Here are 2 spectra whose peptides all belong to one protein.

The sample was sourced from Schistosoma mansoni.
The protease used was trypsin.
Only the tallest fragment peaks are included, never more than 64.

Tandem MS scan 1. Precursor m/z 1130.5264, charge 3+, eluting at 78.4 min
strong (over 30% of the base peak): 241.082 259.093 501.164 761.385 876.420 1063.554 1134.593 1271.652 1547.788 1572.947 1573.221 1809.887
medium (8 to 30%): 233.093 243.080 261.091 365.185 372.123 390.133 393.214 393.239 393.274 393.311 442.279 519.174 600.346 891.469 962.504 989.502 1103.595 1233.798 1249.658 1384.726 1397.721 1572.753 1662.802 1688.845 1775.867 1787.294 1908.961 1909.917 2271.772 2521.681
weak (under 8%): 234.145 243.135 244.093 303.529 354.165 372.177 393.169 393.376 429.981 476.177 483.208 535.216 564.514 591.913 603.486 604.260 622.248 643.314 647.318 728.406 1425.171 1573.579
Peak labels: 442.279 [y_4], 600.346 [y_6 +GT], 728.406 [y_7 +Q], 891.469 [y_8 +Y], 962.504 [y_9 +A], 1063.554 [y_10 +T], 1134.593 [y_11 +A], 1271.652 [y_12 +H], 1384.726 [y_13 +L], 1547.788 [y_14 +Y], 1809.887 [y_16 +FD], 1908.961 [y_17 +V], 261.091 [b_2 +EM], 390.133 [b_3 +E], 519.174 [b_4 +E], 243.080 [b_2-H2O], 372.123 [b_3-H2O], 501.164 [b_4-H2O], 233.093 [a_2], 241.082 [int. EE-H2O], 243.135 [int. EI], 259.093 [int. EE], 354.165 [int. EEI-H2O], 372.177 [int. EEI], 535.216 [int. NYQE]
Interpretation: EMEEIESNYQEVVFDYLHATAYQGTPLGR
Probability correct: 99%

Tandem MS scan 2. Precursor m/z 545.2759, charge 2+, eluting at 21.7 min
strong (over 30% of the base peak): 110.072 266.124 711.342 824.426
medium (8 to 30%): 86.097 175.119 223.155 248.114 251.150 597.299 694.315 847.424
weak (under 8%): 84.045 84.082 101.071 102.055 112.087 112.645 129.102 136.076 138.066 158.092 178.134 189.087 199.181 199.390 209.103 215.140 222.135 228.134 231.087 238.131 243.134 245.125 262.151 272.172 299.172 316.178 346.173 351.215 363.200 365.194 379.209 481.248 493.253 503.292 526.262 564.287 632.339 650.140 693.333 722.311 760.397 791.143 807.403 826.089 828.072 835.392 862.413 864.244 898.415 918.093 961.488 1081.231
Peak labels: 175.119 [y_1 +R], 262.151 [y_2 +S], 363.200 [y_3 +T], 526.262 [y_4 +Y], 597.299 [y_5 +A], 711.342 [y_6 +N], 824.426 [y_7 +L], 961.488 [y_8 +H], 481.248 [y_8 2+], 266.124 [b_3 +GAH], 379.209 [b_4 +L], 493.253 [b_5 +N], 564.287 [b_6 +A], 158.092 [y_1-NH3], 245.125 [y_2-NH3], 346.173 [y_3-NH3], 693.333 [y_6-H2O], 694.315 [y_6-NH3], 807.403 [y_7-NH3], 248.114 [b_3-H2O], 101.071 [a_2], 238.131 [a_3], 351.215 [a_4], 189.087 [int. TS], 209.103 [int. AH], 223.155 [int. HL-CO], 228.134 [int. LN], 251.150 [int. HL], 299.172 [int. LNA], 365.194 [int. HLN], 86.097 [immonium L/I], 110.072 [immonium H], 112.087 [immonium R-NH3], 136.076 [immonium Y]
Interpretation: GAHLNAYTSR
Probability correct: 99%

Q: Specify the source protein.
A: Mitochondrial-processing peptidase subunit beta (A0A3Q0KC72).

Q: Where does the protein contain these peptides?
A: GAHLNAYTSR (110-119), EMEEIESNYQEVVFDYLHATAYQGTPLGR (164-192).

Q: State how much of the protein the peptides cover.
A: 39 of the 474 residues, or 8%.